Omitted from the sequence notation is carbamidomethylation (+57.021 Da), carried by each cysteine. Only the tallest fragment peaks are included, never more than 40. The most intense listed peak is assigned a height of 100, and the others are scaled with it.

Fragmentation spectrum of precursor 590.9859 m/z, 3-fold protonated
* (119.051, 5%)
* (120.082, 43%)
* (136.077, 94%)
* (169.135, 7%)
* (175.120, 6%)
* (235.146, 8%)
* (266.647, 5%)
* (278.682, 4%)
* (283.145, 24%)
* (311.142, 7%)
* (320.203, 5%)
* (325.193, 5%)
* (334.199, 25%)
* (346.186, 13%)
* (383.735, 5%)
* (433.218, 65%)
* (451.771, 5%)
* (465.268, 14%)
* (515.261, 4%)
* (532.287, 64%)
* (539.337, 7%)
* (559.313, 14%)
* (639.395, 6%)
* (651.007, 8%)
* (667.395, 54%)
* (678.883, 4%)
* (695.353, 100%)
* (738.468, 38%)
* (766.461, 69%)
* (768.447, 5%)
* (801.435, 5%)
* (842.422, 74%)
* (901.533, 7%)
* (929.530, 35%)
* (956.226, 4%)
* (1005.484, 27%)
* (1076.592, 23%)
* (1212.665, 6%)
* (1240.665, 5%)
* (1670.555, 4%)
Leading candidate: VSRPVQVYFYVSNGR (near certain)
Mods: none
Elemental formula: C81H123N23O22
Precursor error: +8.2 ppm
Intensity explained: 90%
Organism: Homo sapiens
Observed mass: 1769.936 Da
Order not shown by the fragments: V1-V5, N13-G14
Labelled peaks:
- immonium F, 120.082
- immonium Y, 136.077
- y1, 175.120
- y5(2+), 266.647
- internal YF-28, 283.145
- internal YF, 311.142
- b6-18(2+), 325.193
- b6(2+), 334.199
- y3, 346.186
- b7(2+), 383.735
- y4, 433.218
- b8(2+), 465.268
- y5-17, 515.261
- y5, 532.287
- b5, 539.337
- a6, 639.395
- b6, 667.395
- y6, 695.353
- a7, 738.468
- b7, 766.461
- y7, 842.422
- a8, 901.533
- b8, 929.530
- y8, 1005.484
- b9, 1076.592

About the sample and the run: The sample was obtained from Homo sapiens. Digested with trypsin. Dissociation method: HCD.